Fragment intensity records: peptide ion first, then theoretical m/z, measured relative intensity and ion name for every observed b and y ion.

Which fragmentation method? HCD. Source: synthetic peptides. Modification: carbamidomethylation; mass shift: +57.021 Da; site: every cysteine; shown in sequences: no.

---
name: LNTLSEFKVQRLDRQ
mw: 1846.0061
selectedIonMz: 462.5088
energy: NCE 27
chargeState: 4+
peaks:
- [815.4482, 50, "y6"]
- [810.4468, 30, "y13^2"]
- [759.9230, 280, "y12^2"]
- [703.3810, 999, "y11^2"]
- [659.8649, 140, "y10^2"]
- [595.3436, 190, "y9^2"]
- [578.6479, 430, "y14^3"]
- [540.6337, 559, "y13^3"]
- [521.8094, 90, "y8^2"]
- [515.6192, 40, "b13^3"]
- [506.9511, 230, "y12^3"]
- [469.2564, 300, "y11^3"]
- [457.7620, 110, "y7^2"]
- [440.2457, 10, "y10^3"]
- [408.2278, 30, "y6^2"]
- [397.2315, 110, "y9^3"]
- [329.1819, 40, "b3"]
- [303.1775, 40, "y2"]
- [228.1343, 150, "b2"]

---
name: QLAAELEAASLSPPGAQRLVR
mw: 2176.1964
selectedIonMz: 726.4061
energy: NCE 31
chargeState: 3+
peaks:
- [1080.6272, 40, "y10"]
- [1025.0762, 80, "y20^2"]
- [993.5952, 80, "y9"]
- [968.5342, 999, "y19^2"]
- [933.0156, 480, "y18^2"]
- [897.4971, 420, "y17^2"]
- [896.5425, 20, "y8"]
- [832.9758, 669, "y16^2"]
- [776.4337, 689, "y15^2"]
- [755.3934, 20, "b7"]
- [711.9124, 689, "y14^2"]
- [676.3939, 350, "y13^2"]
- [640.8753, 280, "y12^2"]
- [626.3508, 40, "b6"]
- [597.3593, 100, "y11^2"]
- [540.8173, 160, "y10^2"]
- [513.2667, 40, "b5"]
- [497.3012, 250, "y9^2"]
- [448.7749, 20, "y8^2"]
- [387.2714, 10, "y3"]
- [384.2242, 20, "b4"]
- [313.1870, 140, "b3"]
- [242.1499, 200, "b2"]
- [175.1190, 180, "y1"]

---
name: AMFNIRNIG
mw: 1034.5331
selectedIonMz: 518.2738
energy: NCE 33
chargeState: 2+
peaks:
- [964.5033, 40, "y8"]
- [847.4243, 160, "b7"]
- [833.4628, 999, "y7"]
- [733.3814, 40, "b6"]
- [686.3944, 500, "y6"]
- [572.3515, 200, "y5"]
- [464.1962, 10, "b4"]
- [459.2674, 160, "y4"]
- [417.2350, 10, "y7^2"]
- [350.1533, 20, "b3"]
- [203.0849, 190, "b2"]
- [189.1234, 40, "y2"]

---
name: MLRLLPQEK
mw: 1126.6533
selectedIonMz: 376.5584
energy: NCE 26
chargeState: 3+
peaks:
- [627.4011, 180, "b5"]
- [614.3508, 20, "y5"]
- [514.3170, 380, "b4"]
- [501.2667, 999, "y4"]
- [498.8137, 729, "y8^2"]
- [442.2716, 120, "y7^2"]
- [404.2140, 70, "y3"]
- [401.2329, 220, "b3"]
- [314.2042, 20, "b5^2"]
- [276.1554, 120, "y2"]
- [257.6621, 90, "b4^2"]
- [251.1370, 270, "y4^2"]
- [245.1318, 30, "b2"]
- [201.1201, 30, "b3^2"]
- [147.1128, 100, "y1"]

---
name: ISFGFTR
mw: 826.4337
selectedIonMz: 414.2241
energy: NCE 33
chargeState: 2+
peaks:
- [714.3569, 999, "y6"]
- [627.3250, 639, "y5"]
- [480.2565, 420, "y4"]
- [423.2350, 70, "y3"]
- [276.1666, 30, "y2"]
- [201.1234, 140, "b2"]
- [175.1190, 250, "y1"]

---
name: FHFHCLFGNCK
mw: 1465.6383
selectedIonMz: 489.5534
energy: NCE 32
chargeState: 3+
peaks:
- [1035.4498, 70, "y8"]
- [898.3910, 240, "y7"]
- [842.3766, 90, "b6"]
- [738.3604, 240, "y6"]
- [729.2926, 170, "b5"]
- [660.2922, 130, "y10^2"]
- [625.2762, 989, "y5"]
- [591.7628, 150, "y9^2"]
- [580.7584, 20, "b9^2"]
- [569.2619, 230, "b4"]
- [523.7369, 20, "b8^2"]
- [518.2286, 170, "y8^2"]
- [495.2262, 20, "b7^2"]
- [478.2079, 709, "y4"]
- [449.6991, 20, "y7^2"]
- [432.2030, 290, "b3"]
- [421.6920, 140, "b6^2"]
- [421.1864, 170, "y3"]
- [365.1499, 330, "b5^2"]
- [313.1418, 40, "y5^2"]
- [307.1435, 380, "y2"]
- [285.1346, 999, "b2"]
- [147.1128, 90, "y1"]

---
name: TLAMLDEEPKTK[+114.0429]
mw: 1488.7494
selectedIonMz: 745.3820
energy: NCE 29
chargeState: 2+
peaks:
- [1275.6249, 450, "y10"]
- [1204.5878, 350, "y9"]
- [1073.5474, 779, "y8"]
- [960.4633, 999, "y7"]
- [903.4128, 30, "b8"]
- [845.4363, 300, "y6"]
- [716.3937, 170, "y5"]
- [645.3276, 30, "b6"]
- [638.3161, 90, "y10^2"]
- [602.7975, 80, "y9^2"]
- [587.3511, 879, "y4"]
- [537.2773, 90, "y8^2"]
- [530.3007, 40, "b5"]
- [490.2984, 30, "y3"]
- [417.2166, 200, "b4"]
- [286.1761, 829, "b3"]
- [261.1557, 100, "y1"]
- [215.1390, 599, "b2"]

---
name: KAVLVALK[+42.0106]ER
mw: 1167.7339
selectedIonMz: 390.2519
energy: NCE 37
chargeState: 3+
peaks:
- [757.4567, 20, "y6"]
- [658.3882, 589, "y5"]
- [587.3511, 679, "y4"]
- [582.3973, 80, "b6"]
- [511.3603, 200, "b5"]
- [474.2671, 999, "y3"]
- [412.2918, 609, "b4"]
- [304.1616, 330, "y2"]
- [299.2078, 220, "b3"]
- [294.1792, 50, "y4^2"]
- [237.6372, 40, "y3^2"]
- [200.1394, 60, "b2"]
- [175.1190, 440, "y1"]

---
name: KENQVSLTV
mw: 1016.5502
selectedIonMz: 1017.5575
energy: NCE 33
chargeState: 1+
peaks:
- [900.4785, 380, "b8"]
- [799.4308, 689, "b7"]
- [686.3468, 470, "b6"]
- [599.3148, 999, "b5"]
- [500.2463, 480, "b4"]
- [372.1878, 270, "b3"]
- [258.1448, 220, "b2"]
- [219.1339, 120, "y2"]

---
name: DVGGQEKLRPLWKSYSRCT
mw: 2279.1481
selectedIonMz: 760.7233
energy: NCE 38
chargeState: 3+
peaks:
- [1297.6357, 156, "y10"]
- [1087.4989, 83, "y8"]
- [1033.5337, 999, "y17^2"]
- [1005.0229, 187, "y16^2"]
- [983.5269, 229, "b9"]
- [976.5122, 156, "y15^2"]
- [912.4829, 458, "y14^2"]
- [901.4196, 239, "y7"]
- [847.9616, 448, "y13^2"]
- [827.4258, 31, "b8"]
- [797.9387, 52, "b14^2"]
- [783.9141, 260, "y12^2"]
- [773.3246, 635, "y6"]
- [727.3721, 260, "y11^2"]
- [686.2927, 177, "y5"]
- [649.3215, 52, "y10^2"]
- [597.3355, 31, "b11^2"]
- [586.2467, 52, "b6"]
- [523.2293, 114, "y4"]
- [457.2041, 42, "b5"]
- [451.2134, 42, "y7^2"]
- [329.1456, 62, "b4"]
- [280.0962, 135, "y2"]
- [272.1241, 229, "b3"]
- [215.1026, 395, "b2"]
- [120.0655, 73, "y1"]

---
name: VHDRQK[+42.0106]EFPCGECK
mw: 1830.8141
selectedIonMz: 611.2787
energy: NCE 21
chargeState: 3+
peaks:
- [1082.5377, 160, "b8"]
- [935.4694, 70, "b7"]
- [897.3593, 150, "y7"]
- [866.8801, 60, "y13^2"]
- [843.3616, 60, "b13^2"]
- [798.3507, 999, "y12^2"]
- [763.3463, 240, "b12^2"]
- [750.2909, 609, "y6"]
- [541.7725, 949, "b8^2"]
- [468.2383, 470, "b7^2"]
- [449.1833, 70, "y7^2"]
- [403.7170, 150, "b6^2"]
- [375.6491, 290, "y6^2"]
- [307.1435, 180, "y2"]
- [237.1346, 290, "b2"]
- [147.1128, 70, "y1"]

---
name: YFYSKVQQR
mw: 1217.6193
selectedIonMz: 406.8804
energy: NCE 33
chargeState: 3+
peaks:
- [908.4948, 70, "y7"]
- [745.4315, 869, "y6"]
- [658.3995, 380, "y5"]
- [530.3045, 999, "y4"]
- [528.2853, 70, "y8^2"]
- [454.7511, 270, "y7^2"]
- [431.2361, 500, "y3"]
- [373.2194, 350, "y6^2"]
- [329.7034, 190, "y5^2"]
- [311.1390, 80, "b2"]
- [303.1775, 140, "y2"]
- [175.1190, 450, "y1"]

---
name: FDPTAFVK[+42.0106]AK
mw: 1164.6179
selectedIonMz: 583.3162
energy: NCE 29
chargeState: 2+
peaks:
- [1018.5568, 30, "y9"]
- [903.5298, 250, "y8"]
- [806.4771, 180, "y7"]
- [705.4294, 260, "y6"]
- [634.3923, 150, "y5"]
- [532.2402, 20, "b5"]
- [509.7820, 10, "y9^2"]
- [487.3239, 70, "y4"]
- [452.2686, 999, "y8^2"]
- [388.2554, 60, "y3"]
- [263.1026, 100, "b2"]
- [218.1499, 20, "y2"]
- [147.1128, 10, "y1"]

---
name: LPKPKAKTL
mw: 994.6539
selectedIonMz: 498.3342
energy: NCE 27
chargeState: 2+
peaks:
- [882.5771, 190, "y8"]
- [785.5244, 270, "y7"]
- [763.5189, 150, "b7"]
- [657.4294, 579, "y6"]
- [441.7922, 999, "y8^2"]
- [432.7869, 290, "b8^2"]
- [393.2658, 360, "y7^2"]
- [382.2631, 160, "b7^2"]
- [339.2391, 260, "b3"]
- [233.1496, 240, "y2"]
- [211.1441, 190, "b2"]